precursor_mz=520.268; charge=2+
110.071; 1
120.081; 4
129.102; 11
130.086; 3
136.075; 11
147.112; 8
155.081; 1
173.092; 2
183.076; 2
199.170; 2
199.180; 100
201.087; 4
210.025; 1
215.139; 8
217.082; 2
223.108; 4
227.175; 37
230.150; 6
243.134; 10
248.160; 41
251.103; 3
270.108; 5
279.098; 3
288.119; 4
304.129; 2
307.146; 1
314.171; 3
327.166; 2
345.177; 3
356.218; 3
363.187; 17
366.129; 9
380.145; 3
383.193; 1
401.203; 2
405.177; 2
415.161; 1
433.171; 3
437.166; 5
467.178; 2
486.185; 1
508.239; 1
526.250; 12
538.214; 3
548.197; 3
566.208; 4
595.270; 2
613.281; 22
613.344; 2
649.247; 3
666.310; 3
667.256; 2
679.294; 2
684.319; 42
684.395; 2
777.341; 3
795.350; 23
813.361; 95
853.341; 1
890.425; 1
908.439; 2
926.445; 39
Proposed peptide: ILEASYDTK [99%]
Modified residues: none; Cleavages seen: 8 of 8; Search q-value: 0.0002; Measured neutral mass: 1038.521 Da; Cleavage: one end was not made by the enzyme; Order taken from the database: none
Matched peaks:
110.071; 1 = unknown
120.081; 4 = unknown
129.102; 11 = y1-H2O+
130.086; 3 = y1-NH3+
136.075; 11 = Imm-Y
147.112; 8 = y1+
155.081; 1 = unknown
173.092; 2 = internal-EA-CO
183.076; 2 = internal-EA-H2O
199.170; 2 = unknown
199.180; 100 = a2+
201.087; 4 = internal-EA
210.025; 1 = unknown
215.139; 8 = internal-LE-CO
217.082; 2 = internal-DT
223.108; 4 = internal-SY-CO
227.175; 37 = b2+
230.150; 6 = y2-H2O+
243.134; 10 = internal-LE
248.160; 41 = y2+
251.103; 3 = internal-SY
270.108; 5 = internal-EAS-H2O
279.098; 3 = internal-YD
288.119; 4 = internal-EAS
304.129; 2 = unknown
307.146; 1 = y5++
314.171; 3 = internal-LEA
327.166; 2 = unknown
345.177; 3 = y3-H2O+
356.218; 3 = b3+
363.187; 17 = y3+
366.129; 9 = internal-SYD
380.145; 3 = internal-YDT
383.193; 1 = unknown
401.203; 2 = internal-LEAS
405.177; 2 = unknown
415.161; 1 = unknown
433.171; 3 = unknown
437.166; 5 = internal-ASYD
467.178; 2 = internal-SYDT
486.185; 1 = unknown
508.239; 1 = y4-H2O+
526.250; 12 = y4+
538.214; 3 = unknown
548.197; 3 = unknown
566.208; 4 = unknown
595.270; 2 = y5-H2O+
613.281; 22 = y5+
613.344; 2 = unknown
649.247; 3 = unknown
666.310; 3 = y6-H2O+
667.256; 2 = unknown
679.294; 2 = unknown
684.319; 42 = y6+
684.395; 2 = unknown
777.341; 3 = unknown
795.350; 23 = y7-H2O+
813.361; 95 = y7+
853.341; 1 = unknown
890.425; 1 = unknown
908.439; 2 = y8-H2O+
926.445; 39 = y8+

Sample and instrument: Conditions of this sample: organism: Glycine max; material: soybean protein isolate; extract: alkaline extraction, acid precipitation, soluble at pH 7.2, ultrafiltration 3 kDa. Digestion enzyme: trypsin. Note that the data were acquired on Orbitrap Exploris 480 with HCD fragmentation.